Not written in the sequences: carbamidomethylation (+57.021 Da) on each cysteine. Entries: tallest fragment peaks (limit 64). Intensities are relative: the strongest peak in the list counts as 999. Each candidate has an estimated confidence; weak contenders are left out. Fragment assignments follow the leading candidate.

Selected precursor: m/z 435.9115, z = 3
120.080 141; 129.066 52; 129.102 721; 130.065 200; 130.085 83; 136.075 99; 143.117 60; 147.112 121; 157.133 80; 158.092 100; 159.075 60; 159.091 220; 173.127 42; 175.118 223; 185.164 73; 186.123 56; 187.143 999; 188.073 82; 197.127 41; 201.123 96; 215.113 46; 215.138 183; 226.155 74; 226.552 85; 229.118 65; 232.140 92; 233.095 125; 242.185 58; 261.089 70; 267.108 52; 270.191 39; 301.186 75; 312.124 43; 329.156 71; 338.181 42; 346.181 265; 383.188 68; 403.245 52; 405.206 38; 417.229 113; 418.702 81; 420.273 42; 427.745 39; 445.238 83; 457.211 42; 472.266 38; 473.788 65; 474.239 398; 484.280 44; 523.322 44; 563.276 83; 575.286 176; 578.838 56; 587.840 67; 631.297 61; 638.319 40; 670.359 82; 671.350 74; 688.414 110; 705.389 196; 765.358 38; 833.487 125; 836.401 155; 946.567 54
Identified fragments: 120.080 [immonium F], 129.102 [y1-H2O], 130.085 [y1-NH3], 147.112 [y1], 226.155 [y2-H2O], 233.095 [a2], 261.089 [b2], 301.186 [y3], 473.788 [y8++], 523.322 [y9++], 578.838 [y10-H2O++], 587.840 [y10++], 705.389 [y6], 833.487 [y7], 946.567 [y8]
Possible sequences:
#1 MEVLKFEKGPK - 0.99
Mods: none
Chemical formula: C60H100N14O16S
Theoretical neutral mass: 1304.7162 Da
Matched intensity: 27%
Cleavages seen: 7 of 10
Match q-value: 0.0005
Source protein: Endoribonuclease L-PSP, putative (Ferpe_0215, H9UA23)
Location: 1-11
Order not shown by the fragments: F6-K8, G9-P10

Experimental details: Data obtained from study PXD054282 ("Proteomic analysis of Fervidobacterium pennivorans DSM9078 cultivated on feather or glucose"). Biological source: Fervidobacterium pennivorans DSM 9078. Sample conditions: strain: DSM 9078; genome: CP003260. Proteolysis was carried out with trypsin. Instrument: Orbitrap Exploris 480.